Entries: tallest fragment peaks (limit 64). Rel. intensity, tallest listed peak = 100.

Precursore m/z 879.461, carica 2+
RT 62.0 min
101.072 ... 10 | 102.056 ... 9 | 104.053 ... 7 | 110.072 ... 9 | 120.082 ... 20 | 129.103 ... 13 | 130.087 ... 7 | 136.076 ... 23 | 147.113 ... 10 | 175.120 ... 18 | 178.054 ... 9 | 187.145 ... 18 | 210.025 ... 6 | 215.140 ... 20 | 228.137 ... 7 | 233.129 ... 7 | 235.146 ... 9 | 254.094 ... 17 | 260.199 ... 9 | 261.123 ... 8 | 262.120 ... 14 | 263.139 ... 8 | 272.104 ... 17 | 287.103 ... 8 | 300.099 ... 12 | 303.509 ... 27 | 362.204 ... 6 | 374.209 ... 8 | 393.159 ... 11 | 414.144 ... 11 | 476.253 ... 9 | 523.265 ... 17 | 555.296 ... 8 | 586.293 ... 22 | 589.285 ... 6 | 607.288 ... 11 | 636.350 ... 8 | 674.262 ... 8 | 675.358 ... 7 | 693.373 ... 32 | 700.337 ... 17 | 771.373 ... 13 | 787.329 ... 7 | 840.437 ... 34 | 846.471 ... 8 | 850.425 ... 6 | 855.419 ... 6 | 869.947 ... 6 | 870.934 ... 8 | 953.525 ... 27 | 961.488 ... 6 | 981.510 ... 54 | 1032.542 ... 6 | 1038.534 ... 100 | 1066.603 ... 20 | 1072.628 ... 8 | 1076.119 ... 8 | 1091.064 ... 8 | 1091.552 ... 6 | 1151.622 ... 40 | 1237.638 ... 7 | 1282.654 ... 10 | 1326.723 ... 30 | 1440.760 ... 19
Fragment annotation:
175.120	y1
586.293	y6
700.337	y7
771.373	y8
981.510	y10
1038.534	y11
1151.622	y12
1282.654	y13
215.140	b2
362.204	b3
476.253	b4
607.288	b5
589.285	b5-H2O
187.145	a2
870.934	precursor-NH3^2
262.120	int FN
393.159	int FNM
104.053	imm(M)
120.082	imm(F)
Putative peptide: TIFNMLGPLANPAGADR, very high
Formula: C77H124N22O23S | Monoisotopic mass: 1756.8930 Da | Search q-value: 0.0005 | Protein: Anthranilate phosphoribosyltransferase (trpD, A0ABT6TF76) | Residues: 181-197

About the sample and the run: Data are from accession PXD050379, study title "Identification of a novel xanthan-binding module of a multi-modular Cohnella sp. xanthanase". Biological source: Cohnella sp. The sample: strain: 56 VKM B-36720; genome: JAZDQE000000000; material: culture supernatant (secretome); extract: in-gel tryptic digest. Protease for the digest: trypsin. Fragmentation by HCD; spectra measured on Q Exactive HF.